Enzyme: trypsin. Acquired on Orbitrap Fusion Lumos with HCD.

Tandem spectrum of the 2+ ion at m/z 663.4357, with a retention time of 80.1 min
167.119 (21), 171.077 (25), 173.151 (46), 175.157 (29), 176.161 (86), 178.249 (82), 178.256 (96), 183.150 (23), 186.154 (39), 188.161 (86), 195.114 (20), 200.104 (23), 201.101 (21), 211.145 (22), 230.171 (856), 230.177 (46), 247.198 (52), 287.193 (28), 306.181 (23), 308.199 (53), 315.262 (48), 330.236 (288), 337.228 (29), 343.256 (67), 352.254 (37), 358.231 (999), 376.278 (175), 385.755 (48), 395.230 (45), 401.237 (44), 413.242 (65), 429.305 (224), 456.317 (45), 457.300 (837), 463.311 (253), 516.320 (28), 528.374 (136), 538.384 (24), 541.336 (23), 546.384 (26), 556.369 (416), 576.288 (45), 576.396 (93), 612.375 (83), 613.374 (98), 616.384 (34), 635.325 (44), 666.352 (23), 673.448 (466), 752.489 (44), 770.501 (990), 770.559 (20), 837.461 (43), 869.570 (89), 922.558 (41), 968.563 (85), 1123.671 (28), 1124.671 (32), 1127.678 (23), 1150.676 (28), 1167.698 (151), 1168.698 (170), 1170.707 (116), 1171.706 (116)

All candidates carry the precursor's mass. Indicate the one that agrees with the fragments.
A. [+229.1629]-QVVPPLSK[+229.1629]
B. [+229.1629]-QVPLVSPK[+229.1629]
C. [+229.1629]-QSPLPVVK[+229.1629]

Answer: A
b and y ion matches: 11 for A, 4 for B and 2 for C.

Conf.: 0.99
What each peak is: 167.119 -> internal PP-CO; 183.150 -> internal PL-CO; 195.114 -> internal PP; 211.145 -> internal PL; 230.171 -> intact tag; 308.199 -> internal PPL; 330.236 -> a1+; 337.228 -> y4++; 358.231 -> b1+; 376.278 -> y1+; 385.755 -> y5++; 395.230 -> internal PPLS; 429.305 -> a2+; 457.300 -> b2+; 463.311 -> y2+; 528.374 -> a3+; 556.369 -> b3+; 576.396 -> y3+; 673.448 -> y4+; 752.489 -> y5-H2O+; 770.501 -> y5+; 869.570 -> y6+